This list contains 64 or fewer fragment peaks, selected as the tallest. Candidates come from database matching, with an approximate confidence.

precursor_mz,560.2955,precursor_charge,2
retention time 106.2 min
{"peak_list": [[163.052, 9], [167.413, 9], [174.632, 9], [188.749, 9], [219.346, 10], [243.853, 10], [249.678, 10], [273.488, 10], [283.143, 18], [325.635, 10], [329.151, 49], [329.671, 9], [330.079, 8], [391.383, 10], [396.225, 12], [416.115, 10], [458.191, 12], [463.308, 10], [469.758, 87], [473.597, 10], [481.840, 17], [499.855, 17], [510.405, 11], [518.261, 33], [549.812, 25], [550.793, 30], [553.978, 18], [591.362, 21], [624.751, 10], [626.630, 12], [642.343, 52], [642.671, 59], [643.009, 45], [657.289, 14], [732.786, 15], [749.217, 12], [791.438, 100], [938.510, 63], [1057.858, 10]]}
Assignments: 791.438: b7, 469.758: b8^2, 938.510: b8, 329.151: y2, 591.362: b5, 657.289: y5, 458.191: y3, 396.225: b7^2, 463.308: b4
Call: HVIIQAEFY - 99%
Precursor error: +0.4 ppm
Share of listed intensity explained: 42%
Cleavages seen: 5 of 8
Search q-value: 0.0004
Protein's organism: Homo sapiens

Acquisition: Sample origin: Homo sapiens. Digestion: none; peptides measured without protease treatment. Peptide fragmentation: CID.